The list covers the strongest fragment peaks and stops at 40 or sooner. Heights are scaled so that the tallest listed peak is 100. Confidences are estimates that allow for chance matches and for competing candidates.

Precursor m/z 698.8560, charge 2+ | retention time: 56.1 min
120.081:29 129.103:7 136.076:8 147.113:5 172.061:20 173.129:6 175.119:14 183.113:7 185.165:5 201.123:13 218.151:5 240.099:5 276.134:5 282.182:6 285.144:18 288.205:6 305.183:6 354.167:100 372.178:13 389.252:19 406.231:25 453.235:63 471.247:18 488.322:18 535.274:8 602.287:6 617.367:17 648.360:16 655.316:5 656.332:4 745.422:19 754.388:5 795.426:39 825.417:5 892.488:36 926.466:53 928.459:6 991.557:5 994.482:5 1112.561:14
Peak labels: 147.113 = y1 +K, 218.151 = y2 +A, 305.183 = y3 +S, 406.231 = y4 +T, 535.274 = y5 +E, 648.360 = y6 +I, 795.426 = y7 +F, 926.466 = y8 +M, 1112.561 = y10 +SV, 172.061 = b1 +(+42.01)-E, 285.144 = b2 +L, 372.178 = b3 +S, 471.247 = b4 +V, 602.287 = b5 +M, 129.103 = y1-H2O, 201.123 = y2-NH3, 354.167 = b3-H2O, 453.235 = b4-H2O, 120.081 = Imm-F
Rank 1: (+42.01)-ELSVMFIETSAK
Probability correct: 0.99
Elemental formula: C62H101N13O21S | Precursor mass error: +1.3 ppm | Matched intensity: 69% | Protein match: Ras-related protein Rab-6B (RAB6B, Q9NRW1) | Position in protein: 147-158 | Neutral mass: 1395.697 Da

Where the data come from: The biological source of the sample is Homo sapiens. Enzymatic digestion was performed using trypsin. Fragmentation by HCD.